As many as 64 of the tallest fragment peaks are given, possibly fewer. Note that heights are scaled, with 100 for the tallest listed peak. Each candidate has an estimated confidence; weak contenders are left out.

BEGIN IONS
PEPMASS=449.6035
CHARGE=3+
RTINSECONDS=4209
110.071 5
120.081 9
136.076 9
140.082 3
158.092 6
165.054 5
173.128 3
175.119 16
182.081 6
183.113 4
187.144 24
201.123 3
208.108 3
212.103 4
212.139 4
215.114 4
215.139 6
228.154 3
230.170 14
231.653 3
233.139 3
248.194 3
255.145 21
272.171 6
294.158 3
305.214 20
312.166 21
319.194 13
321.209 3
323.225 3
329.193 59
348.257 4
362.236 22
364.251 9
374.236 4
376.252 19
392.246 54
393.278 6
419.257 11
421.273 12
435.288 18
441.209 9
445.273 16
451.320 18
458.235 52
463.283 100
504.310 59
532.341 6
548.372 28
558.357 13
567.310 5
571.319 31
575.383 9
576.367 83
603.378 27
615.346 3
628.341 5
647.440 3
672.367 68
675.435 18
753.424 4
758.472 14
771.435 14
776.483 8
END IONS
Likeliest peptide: (tmtpro)-GTIVTIEGPR
Est. probability: 99%
Cleavages seen: 9 of 9
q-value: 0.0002
From protein: S-methyl-5'-thioadenosine phosphorylase (Mtap, Q9CQ65)
Residues: 167-176
Order not shown by the fragments: none
Labelled peaks: 175.119 y1 +R | 272.171 y2 +P | 329.193 y3 +G | 458.235 y4 +E | 571.319 y5 +I | 672.367 y6 +T | 771.435 y7 +V | 362.236 b1 +(tmtpro)-G | 463.283 b2 +T | 576.367 b3 +I | 675.435 b4 +V | 776.483 b5 +T | 158.092 y1-NH3 | 255.145 y2-NH3 | 312.166 y3-NH3 | 441.209 y4-NH3 | 753.424 y7-H2O | 445.273 b2-H2O | 558.357 b3-H2O | 758.472 b5-H2O | 435.288 a2 | 548.372 a3 | 647.440 a4 | 173.128 int. VT-CO | 183.113 int. VT-H2O | 187.144 int. TI-CO | 201.123 int. VT | 215.139 int. TI | 305.214 intact tag

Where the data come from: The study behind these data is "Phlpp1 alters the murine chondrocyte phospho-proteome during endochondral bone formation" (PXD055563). The sample under study is from Mus musculus. Experimental condition: material: chondrocytes; extract: total protein (unenriched); fraction: 04. The enzyme used for digestion was trypsin. Source instrument: Orbitrap Fusion Lumos.